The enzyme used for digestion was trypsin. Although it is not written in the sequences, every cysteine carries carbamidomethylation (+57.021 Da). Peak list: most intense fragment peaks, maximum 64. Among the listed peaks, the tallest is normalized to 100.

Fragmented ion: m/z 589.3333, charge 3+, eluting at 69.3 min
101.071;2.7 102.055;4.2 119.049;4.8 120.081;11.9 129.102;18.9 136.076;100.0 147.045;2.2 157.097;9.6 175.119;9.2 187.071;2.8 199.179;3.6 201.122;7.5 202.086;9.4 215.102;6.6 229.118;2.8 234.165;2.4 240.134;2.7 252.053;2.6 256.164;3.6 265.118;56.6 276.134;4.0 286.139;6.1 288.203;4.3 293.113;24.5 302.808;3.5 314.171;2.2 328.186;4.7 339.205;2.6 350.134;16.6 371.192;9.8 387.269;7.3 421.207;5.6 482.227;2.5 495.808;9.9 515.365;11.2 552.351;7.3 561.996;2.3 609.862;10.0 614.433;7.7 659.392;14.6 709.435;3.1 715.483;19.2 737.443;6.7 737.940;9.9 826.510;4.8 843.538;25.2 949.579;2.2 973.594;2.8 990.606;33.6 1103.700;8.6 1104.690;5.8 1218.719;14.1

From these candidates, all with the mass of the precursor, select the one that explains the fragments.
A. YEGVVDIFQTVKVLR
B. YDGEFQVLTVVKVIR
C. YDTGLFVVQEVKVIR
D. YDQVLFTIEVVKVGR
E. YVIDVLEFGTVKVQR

Select A (YEGVVDIFQTVKVLR). b and y ions matched to peaks: 17 for A, 5 for B, 5 for C, 1 for D and 1 for E.

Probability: 0.99
Peak labels: 101.071 -> immonium Q, 102.055 -> immonium E, 120.081 -> immonium F, 129.102 -> internal-GV-CO, 136.076 -> immonium Y, 157.097 -> internal-GV, 175.119 -> y1, 187.071 -> internal-EG, 201.122 -> internal-TV, 215.102 -> internal-VD, 229.118 -> internal-DI, 256.164 -> internal-GVV, 265.118 -> a2, 276.134 -> internal-FQ, 286.139 -> internal-EGV, 288.203 -> y2, 293.113 -> b2, 314.171 -> internal-VVD, 328.186 -> internal-VDI, 350.134 -> b3, 371.192 -> internal-GVVD, 387.269 -> y3, 495.808 -> y8^2+, 515.365 -> y4, 552.351 -> y9^2+, 609.862 -> y10^2+, 614.433 -> y5, 659.392 -> y11^2+, 715.483 -> y6, 737.443 -> y13^2+, 737.940 -> y13^2+ iso1, 826.510 -> y7-NH3, 843.538 -> y7, 990.606 -> y8, 1103.700 -> y9, 1218.719 -> y10